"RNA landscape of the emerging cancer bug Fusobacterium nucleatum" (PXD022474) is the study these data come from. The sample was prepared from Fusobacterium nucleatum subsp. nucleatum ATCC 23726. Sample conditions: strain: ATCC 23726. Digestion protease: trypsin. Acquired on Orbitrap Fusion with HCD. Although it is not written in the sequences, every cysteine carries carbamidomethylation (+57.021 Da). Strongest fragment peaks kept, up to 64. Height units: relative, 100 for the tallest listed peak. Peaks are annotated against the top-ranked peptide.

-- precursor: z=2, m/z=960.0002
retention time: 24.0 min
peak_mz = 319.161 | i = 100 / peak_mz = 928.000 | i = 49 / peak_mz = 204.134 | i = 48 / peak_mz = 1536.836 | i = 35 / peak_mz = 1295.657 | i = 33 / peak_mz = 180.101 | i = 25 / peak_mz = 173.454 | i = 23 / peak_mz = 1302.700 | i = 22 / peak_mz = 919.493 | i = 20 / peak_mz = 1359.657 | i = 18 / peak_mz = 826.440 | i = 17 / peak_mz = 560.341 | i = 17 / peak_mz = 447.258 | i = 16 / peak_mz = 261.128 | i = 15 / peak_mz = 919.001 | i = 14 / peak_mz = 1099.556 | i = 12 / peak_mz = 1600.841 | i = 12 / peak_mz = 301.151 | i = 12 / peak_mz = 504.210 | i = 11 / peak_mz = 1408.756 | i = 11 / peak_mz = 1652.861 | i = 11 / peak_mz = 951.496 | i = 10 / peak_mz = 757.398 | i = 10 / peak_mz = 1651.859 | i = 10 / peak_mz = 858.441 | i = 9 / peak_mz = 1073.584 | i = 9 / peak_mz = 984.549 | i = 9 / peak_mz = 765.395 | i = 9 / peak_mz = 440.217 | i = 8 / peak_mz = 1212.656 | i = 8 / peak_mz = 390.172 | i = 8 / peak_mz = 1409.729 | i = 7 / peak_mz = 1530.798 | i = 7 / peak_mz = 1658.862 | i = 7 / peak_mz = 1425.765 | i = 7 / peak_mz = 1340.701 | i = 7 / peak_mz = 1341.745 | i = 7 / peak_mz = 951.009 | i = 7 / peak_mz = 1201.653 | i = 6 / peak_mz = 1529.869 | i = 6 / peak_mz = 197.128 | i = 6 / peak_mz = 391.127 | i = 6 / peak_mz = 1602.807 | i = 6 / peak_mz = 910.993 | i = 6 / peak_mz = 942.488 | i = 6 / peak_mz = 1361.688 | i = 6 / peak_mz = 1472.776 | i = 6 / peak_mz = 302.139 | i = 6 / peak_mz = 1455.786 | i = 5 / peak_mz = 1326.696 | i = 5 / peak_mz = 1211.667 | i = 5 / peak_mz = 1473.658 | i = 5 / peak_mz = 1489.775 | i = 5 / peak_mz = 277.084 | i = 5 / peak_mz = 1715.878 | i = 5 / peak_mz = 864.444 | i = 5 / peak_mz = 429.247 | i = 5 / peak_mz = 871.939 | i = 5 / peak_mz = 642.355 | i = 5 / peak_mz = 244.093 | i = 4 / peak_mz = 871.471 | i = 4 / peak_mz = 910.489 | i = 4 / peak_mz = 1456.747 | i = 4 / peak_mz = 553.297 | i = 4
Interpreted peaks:
y2 +GK 204.134
y3 +N[Deamidated] 319.161
y4 +K 447.258
y5 +I 560.341
y9 1073.584
y10 +Q 1201.653
y11 +T 1302.700
y14 +ENL 1658.862
b2 +IM[Oxidation] 261.128
b3 +E 390.172
b4 +N 504.210
b11 1359.657
b13 +IK 1600.841
b14 +N[Deamidated] 1715.878
b14^2 858.441
y3-H2O 301.151
y3-NH3 302.139
y4-H2O 429.247
y8-H2O 942.488
b2-CH4SO 197.128
b4-CH4SO 440.217
b5-CH4SO 553.297
b11-CH4SO 1295.657
b13-CH4SO 1536.836
b14-CH4SO 1651.859
p-CH4SO^2 928.000
p-H2O^2 951.009
p-NH3^2 951.496
int EN 244.093
int M[Oxidation]E 277.084
int M[Oxidation]EN 391.127
b14-CH4SO+i 1652.861
Suggested sequence: IM[Oxidation]ENLTQIREDIKN[Deamidated]GK (99%)
Elemental formula: C80H139N23O29S
Precursor mass error: +1.5 ppm
Bonds covered: 10 of 15
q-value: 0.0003
Observed mass: 1917.986 Da
Residues whose order the peaks leave open: I1-M2, I8-D11, G15-K16